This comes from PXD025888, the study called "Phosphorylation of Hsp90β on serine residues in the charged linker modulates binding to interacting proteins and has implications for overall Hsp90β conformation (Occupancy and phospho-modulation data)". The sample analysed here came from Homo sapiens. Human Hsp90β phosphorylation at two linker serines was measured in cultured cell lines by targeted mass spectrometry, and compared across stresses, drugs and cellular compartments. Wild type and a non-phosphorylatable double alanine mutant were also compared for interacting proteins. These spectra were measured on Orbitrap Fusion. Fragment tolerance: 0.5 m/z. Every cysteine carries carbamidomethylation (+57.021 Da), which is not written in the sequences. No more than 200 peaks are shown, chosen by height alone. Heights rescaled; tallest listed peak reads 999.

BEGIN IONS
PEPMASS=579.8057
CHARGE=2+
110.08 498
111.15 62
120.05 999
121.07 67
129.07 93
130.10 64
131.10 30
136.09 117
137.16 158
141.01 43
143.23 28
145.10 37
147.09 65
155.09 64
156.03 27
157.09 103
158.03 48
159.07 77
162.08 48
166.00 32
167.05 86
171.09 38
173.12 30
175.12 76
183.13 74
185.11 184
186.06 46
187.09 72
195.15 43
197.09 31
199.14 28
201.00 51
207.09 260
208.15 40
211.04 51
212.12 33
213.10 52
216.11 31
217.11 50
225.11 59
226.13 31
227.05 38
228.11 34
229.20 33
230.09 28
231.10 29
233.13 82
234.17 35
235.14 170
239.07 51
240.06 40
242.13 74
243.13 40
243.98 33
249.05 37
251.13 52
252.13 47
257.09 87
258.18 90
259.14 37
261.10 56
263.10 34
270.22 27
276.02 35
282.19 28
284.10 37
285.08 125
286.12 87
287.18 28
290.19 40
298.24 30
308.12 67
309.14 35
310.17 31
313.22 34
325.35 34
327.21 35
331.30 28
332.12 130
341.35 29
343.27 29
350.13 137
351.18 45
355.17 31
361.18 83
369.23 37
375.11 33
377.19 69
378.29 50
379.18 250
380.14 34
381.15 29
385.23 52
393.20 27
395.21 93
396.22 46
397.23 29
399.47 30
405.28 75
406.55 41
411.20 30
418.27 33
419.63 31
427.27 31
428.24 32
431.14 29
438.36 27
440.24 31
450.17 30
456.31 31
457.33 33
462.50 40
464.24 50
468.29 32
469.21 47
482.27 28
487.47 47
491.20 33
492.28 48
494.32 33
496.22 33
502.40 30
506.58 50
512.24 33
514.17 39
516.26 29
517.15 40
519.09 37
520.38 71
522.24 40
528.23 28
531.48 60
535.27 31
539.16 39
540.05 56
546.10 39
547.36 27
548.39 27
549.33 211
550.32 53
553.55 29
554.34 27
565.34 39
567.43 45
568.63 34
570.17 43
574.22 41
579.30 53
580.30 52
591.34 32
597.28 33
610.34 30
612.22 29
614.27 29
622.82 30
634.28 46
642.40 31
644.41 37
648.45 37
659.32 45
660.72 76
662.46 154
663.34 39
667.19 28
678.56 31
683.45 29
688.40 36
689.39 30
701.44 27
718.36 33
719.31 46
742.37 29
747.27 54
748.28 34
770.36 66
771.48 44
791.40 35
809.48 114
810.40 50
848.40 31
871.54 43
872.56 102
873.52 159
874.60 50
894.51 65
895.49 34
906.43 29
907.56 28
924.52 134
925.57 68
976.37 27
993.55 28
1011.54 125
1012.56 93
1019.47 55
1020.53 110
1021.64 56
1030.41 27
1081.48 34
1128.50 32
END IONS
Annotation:
y1: 155.09
y2: 242.13
y3: 379.18
y4: 492.28
y5: 549.33
y6: 662.46
y7: 809.48
y8: 924.52
y9: 1011.54
b2: 235.14
b3: 350.13
b5: 610.34
y1-H2O: 137.16
y3-H2O: 361.18
y6-H2O: 644.41
y9-H2O: 993.55
b2-H2O: 217.11
b3-H2O: 332.12
a2: 207.09
a4: 469.21
immonium H: 110.08
b3 13C: 351.18
y3 13C: 380.14
y5 13C: 550.32
y6 13C: 663.34
y7 13C: 810.40
y8 13C: 925.57
y9 13C: 1012.56
Best match: FSDFLGLHSK[Label:13C(6)15N(2)]
Estimated confidence: 0.99
PTMs: a heavy SILAC label on K10 | Formula: C48[13C]6H79N11[15N]2O15 | Calculated monoisotopic mass: 1157.5961 Da | Mass error: +0.7 ppm | Protein: Sorting nexin-2 (SNX2, O60749) | Position in protein: 184-193 | Order taken from the database: none